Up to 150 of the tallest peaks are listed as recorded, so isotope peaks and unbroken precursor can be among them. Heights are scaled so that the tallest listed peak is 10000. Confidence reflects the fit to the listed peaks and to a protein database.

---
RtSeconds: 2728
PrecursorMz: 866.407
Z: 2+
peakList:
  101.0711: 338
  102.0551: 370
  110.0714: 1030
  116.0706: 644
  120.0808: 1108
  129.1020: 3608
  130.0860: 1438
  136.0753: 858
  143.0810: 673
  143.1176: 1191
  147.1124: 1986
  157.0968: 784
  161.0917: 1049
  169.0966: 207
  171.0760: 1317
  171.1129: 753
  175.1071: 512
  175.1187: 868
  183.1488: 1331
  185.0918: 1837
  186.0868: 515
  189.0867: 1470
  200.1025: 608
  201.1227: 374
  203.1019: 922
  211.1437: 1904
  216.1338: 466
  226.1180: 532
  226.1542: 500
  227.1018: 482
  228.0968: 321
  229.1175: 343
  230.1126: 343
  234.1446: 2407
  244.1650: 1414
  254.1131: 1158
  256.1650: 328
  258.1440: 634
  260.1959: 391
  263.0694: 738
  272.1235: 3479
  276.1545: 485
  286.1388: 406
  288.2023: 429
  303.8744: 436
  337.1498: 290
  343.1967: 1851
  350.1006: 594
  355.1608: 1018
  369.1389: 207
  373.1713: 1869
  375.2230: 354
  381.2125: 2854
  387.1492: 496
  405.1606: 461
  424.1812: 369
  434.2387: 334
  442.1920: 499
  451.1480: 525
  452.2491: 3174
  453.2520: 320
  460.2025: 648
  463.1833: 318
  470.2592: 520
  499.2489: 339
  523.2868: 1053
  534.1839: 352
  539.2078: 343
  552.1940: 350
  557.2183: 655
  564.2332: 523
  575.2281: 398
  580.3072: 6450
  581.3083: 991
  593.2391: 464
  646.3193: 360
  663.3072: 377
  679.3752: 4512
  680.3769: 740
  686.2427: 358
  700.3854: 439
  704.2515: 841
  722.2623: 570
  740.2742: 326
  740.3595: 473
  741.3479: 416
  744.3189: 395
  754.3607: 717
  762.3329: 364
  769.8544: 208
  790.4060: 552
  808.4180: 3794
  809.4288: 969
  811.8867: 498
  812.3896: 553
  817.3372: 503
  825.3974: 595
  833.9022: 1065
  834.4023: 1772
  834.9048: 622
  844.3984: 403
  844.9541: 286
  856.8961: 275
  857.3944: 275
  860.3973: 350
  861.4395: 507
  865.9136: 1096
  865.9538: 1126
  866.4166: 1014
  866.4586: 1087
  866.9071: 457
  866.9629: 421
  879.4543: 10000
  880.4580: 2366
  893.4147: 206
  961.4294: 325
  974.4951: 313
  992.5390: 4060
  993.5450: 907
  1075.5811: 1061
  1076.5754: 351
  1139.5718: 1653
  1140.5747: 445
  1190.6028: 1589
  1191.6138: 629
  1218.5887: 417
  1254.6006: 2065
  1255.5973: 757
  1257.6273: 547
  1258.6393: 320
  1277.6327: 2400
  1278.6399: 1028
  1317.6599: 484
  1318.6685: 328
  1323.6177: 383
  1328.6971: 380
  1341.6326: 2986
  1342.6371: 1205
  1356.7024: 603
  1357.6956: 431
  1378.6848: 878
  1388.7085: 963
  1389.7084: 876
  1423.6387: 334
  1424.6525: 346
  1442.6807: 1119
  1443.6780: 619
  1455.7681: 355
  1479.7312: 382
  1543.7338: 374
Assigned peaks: 147.1124 y1 +K, 234.1446 y2 +S, 381.2125 y3 +F, 452.2491 y4 +A, 523.2868 y5 +A, 580.3072 y6 +G, 679.3752 y7 +V, 808.4180 y8 +E, 879.4543 y9 +A, 992.5390 y10 +I, 1139.5718 y11 +M(ox), 1254.6006 y12 +D, 1341.6326 y13 +S, 1442.6807 y14 +T, 1543.7338 y15 +T, 189.0867 b2 +ST, 593.2391 b6, 740.2742 b7 +M(ox), 129.1020 y1-H2O, 130.0860 y1-NH3, 216.1338 y2-H2O, 434.2387 y4-H2O, 790.4060 y8-H2O, 861.4395 y9-H2O, 1075.5811 y11-CH4SO, 1190.6028 y12-CH4SO, 1277.6327 y13-CH4SO, 1323.6177 y13-H2O, 1378.6848 y14-CH4SO, 1479.7312 y15-CH4SO, 171.0760 b2-H2O, 272.1235 b3-H2O, 373.1713 b4-H2O, 460.2025 b5-H2O, 575.2281 b6-H2O, 722.2623 b7-H2O, 860.3973 b9-CH4SO, 161.0917 a2, 834.4023 p-CH4SO^2, 143.0810 int AA, 157.0968 int VG, 175.1071 int TT-CO, 185.0918 int TT-H2O, 200.1025 int GAA, 201.1227 int EV-CO, 203.1019 int TT, 229.1175 int EV, 263.0694 int DM(ox), 286.1388 int EVG, 350.1006 int SDM(ox), 405.1606 int TTSD, 451.1480 int TSDM(ox), 463.1833 int SDM(ox)I, 102.0551 Imm-E, 120.0808 Imm-F, 453.2520 y4 isotope, 581.3083 y6 isotope, 680.3769 y7 isotope, 809.4288 y8 isotope, 834.9048 p-CH4SO^2 isotope, 880.4580 y9 isotope, 993.5450 y10 isotope, 1076.5754 y11-CH4SO isotope, 1140.5747 y11 isotope, 1191.6138 y12-CH4SO isotope, 1255.5973 y12 isotope, 1278.6399 y13-CH4SO isotope, 1342.6371 y13 isotope, 1443.6780 y14 isotope
First choice: STTTSDM(ox)IAEVGAAFSK
Estimated confidence: 99%
Other possibilities: none
Formula: C72H118N18O29S; Calculated monoisotopic mass: 1730.8033 Da; Backbone bonds with an ion: 15 of 16; Taxon: Homo sapiens
Probable co-eluting peptide: ANIGGLREPWYVVEK/2 at m/z 865.96, with 186.0868 b2, 276.1545 y2, 375.2230 y3, 1257.6273 b11, 1356.7024 b12, 1455.7681 b13

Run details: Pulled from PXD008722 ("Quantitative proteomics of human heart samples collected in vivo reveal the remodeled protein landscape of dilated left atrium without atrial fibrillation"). Material from Homo sapiens was analysed. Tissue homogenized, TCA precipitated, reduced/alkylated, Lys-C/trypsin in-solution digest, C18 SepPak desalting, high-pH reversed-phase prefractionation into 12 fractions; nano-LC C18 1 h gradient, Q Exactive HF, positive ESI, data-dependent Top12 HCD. The sample: material: right atrium biopsy; clinical group: mitral valve regurgitation; fraction: 12. Digestion of the proteins employed trypsin. The fragments were produced by HCD.